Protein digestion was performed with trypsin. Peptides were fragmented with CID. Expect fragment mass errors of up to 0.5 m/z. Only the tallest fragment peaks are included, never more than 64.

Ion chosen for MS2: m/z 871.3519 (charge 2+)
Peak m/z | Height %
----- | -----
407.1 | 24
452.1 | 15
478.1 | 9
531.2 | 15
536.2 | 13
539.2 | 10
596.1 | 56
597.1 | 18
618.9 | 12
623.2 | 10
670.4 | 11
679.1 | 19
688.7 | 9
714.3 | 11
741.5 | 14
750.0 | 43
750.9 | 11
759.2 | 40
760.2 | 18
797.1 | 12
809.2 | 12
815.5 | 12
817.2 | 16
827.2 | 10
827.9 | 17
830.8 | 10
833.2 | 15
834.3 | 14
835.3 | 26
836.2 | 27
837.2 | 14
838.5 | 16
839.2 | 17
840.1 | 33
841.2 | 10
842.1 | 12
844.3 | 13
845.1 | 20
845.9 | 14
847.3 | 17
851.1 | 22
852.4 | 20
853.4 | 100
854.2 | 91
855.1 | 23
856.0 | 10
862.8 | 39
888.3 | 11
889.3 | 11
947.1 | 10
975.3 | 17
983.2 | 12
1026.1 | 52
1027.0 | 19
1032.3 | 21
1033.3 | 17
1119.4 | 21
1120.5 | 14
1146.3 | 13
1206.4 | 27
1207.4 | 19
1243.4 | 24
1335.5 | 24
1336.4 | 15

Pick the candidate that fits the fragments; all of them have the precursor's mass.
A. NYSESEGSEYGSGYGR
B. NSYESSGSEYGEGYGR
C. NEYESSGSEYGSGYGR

NEYESSGSEYGSGYGR, candidate C.

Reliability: 99%
Marked peaks: 596.1 is y6, 750.0 is y14 2+, 759.2 is y7, 1206.4 is y12, 836.2 is b8-H2O, 407.1 is b3, 1335.5 is y13, 1119.4 is y11, 1032.3 is y10, 1207.4 is y12 M+1, 597.1 is y6 M+1, 760.2 is y7 M+1, 975.3 is y9, 1033.3 is y10 M+1, 1336.4 is y13 M+1, 452.1 is y4, 1120.5 is y11 M+1, 1146.3 is b10, 536.2 is b4, 983.2 is b9, 888.3 is y8, 539.2 is y5, 623.2 is b5